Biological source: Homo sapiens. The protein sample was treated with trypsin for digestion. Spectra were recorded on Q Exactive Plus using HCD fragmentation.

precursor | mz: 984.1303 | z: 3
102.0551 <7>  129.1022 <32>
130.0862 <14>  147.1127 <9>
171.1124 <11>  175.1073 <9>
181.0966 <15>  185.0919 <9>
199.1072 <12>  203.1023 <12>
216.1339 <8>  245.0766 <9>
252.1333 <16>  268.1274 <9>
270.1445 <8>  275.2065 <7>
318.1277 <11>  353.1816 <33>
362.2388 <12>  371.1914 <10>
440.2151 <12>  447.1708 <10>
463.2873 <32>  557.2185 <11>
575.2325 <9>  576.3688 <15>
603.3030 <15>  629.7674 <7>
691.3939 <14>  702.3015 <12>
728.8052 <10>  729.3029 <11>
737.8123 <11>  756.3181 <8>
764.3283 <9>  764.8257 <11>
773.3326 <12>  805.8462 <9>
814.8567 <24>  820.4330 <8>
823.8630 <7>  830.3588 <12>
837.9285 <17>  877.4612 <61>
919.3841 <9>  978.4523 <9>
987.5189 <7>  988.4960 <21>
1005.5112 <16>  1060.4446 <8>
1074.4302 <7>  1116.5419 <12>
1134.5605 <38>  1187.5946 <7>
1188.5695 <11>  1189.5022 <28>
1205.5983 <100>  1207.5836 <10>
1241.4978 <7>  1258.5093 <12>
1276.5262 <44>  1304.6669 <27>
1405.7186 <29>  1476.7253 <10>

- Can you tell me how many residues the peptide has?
  Residues: 28.

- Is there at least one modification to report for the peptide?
  No.

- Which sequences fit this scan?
  TTDEGAKNNEESPTATVAEQGEDITSKK
Assignment confidence: high, 99%

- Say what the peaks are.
  y11 (1205.60), y8 (877.46), b12 (1276.53), y10 (1134.56), y4 (463.29), y1-H2O (129.10), y13 (1405.72), b11 (1189.50), y12 (1304.67), b16-H2O++ (814.86), y9-NH3 (988.50), y16++ (837.93), y9 (1005.51), int. PTA-H2O (252.13), y11++ (603.30), y5 (576.37), int. PT-H2O (181.10), y1-NH3 (130.09), y6 (691.39), b15++ (773.33), y10-H2O (1116.54), b12-H2O (1258.51), b2 (203.10), y3 (362.24), int. PT (199.11), b14-NH3++ (729.30), b6-H2O (557.22), b15-NH3++ (764.83), b14++ (737.81), y22++ (1188.57), int. VA (171.11), b3 (318.13), b4 (447.17), int. PTAT (371.19), b14-H2O++ (728.81), y1 (147.11), b15-H2O++ (764.33), a2 (175.11), int. DE (245.08), b6 (575.23), b2-H2O (185.09), precursor-NH3+++ (978.45), int. SK (216.13), int. PTA (270.14), y7 (820.43), b10 (1060.44), b16++ (823.86), y2 (275.21), y11-H2O (1187.59), b12-H2O++ (629.77), y9-H2O (987.52), imm(E) (102.06)

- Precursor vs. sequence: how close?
  From the calculated m/z, 984.1302, an error of +0.1 ppm follows.